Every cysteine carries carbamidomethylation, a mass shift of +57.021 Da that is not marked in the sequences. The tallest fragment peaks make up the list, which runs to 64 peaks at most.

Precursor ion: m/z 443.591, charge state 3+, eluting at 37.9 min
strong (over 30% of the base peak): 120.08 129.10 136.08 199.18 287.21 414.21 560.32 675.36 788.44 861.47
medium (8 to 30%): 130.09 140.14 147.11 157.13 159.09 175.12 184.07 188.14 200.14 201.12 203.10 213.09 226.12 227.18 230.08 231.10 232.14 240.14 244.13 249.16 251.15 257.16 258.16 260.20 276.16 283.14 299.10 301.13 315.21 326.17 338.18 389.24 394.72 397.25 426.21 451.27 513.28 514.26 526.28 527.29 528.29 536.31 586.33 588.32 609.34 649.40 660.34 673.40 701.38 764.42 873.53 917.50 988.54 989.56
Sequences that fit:
1. ILNDSLIYHLK (confidence 0.99)
Theoretical neutral mass: 1327.7500 Da
Explained intensity: 34%
Backbone bonds with an ion: 8 of 10
Protein match: Cohesin subunit SCC3 (IRR1, P40541)
Protein positions: 561-571
Organism: Saccharomyces cerevisiae
Observed mass: 1327.751 Da
Annotation: y1-H2O 129.10 | y1-NH3 130.09 | imm Y 136.08 | y1 147.11 | a2 199.18 | b2 227.18 | y2 260.20 | y3 397.25 | int. IYH 414.21 | b9-H2O++ 526.28 | y4 560.32 | y5 673.40 | y7 873.53 | y8 988.54

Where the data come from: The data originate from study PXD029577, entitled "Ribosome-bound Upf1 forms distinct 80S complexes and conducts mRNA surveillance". Species sampled: Saccharomyces cerevisiae. Sample details: method: Orbitrap Fusion Lumos, C-terminal FLAG tag dataset. Digest: trypsin.